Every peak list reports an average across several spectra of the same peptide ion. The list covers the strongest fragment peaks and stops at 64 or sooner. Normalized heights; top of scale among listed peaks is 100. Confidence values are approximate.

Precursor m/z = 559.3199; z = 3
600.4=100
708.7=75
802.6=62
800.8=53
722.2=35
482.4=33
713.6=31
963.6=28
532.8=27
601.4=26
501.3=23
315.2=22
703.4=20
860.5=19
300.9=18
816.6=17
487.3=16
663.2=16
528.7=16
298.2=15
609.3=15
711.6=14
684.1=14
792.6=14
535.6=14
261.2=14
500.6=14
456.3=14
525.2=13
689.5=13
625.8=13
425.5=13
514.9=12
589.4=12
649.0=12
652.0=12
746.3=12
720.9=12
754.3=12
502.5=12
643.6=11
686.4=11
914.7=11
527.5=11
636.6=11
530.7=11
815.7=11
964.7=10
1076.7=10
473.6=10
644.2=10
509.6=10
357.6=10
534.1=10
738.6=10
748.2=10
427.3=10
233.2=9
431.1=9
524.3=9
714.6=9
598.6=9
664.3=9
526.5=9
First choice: FLLSGANIM(+15.99)IPGLVSK
P(correct): 0.90
Molecular formula: C77H130N18O21S | Monoisotopic mass: 1674.9379 Da | Matched intensity: 45% | Protein's organism: Schizosaccharomyces pombe
Peak assignments:
600.4=100 y6+
708.7=75 y14++
802.6=62 none
800.8=53 none
722.2=35 b14++
482.4=33 b9++
713.6=31 y7+
963.6=28 b9+
532.8=27 none
601.4=26 y6+ iso1
501.3=23 none
315.2=22 none
703.4=20 b7+
860.5=19 y8+
300.9=18 y6++
816.6=17 b8+
487.3=16 y9++
663.2=16 none
528.7=16 none
298.2=15 none
609.3=15 none
711.6=14 none
684.1=14 none
792.6=14 none
535.6=14 none
261.2=14 b2+
500.6=14 none
456.3=14 none
525.2=13 none
689.5=13 none
625.8=13 none
425.5=13 none
514.9=12 none
589.4=12 b6+
649.0=12 none
652.0=12 y13++
746.3=12 none
720.9=12 none
754.3=12 none
502.5=12 none
643.6=11 none
686.4=11 b7-NH3+
914.7=11 none
527.5=11 none
636.6=11 none
530.7=11 none
815.7=11 none
964.7=10 b9+ iso1
1076.7=10 b10+
473.6=10 none
644.2=10 none
509.6=10 none
357.6=10 none
534.1=10 none
738.6=10 none
748.2=10 none
427.3=10 none
233.2=9 a2+
431.1=9 y8++
524.3=9 none
714.6=9 y7+ iso1
598.6=9 none
664.3=9 none
526.5=9 none

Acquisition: Organism: Schizosaccharomyces pombe. Dissociation method: CID. Fragments were measured at unit resolution, so match them within 0.5 m/z.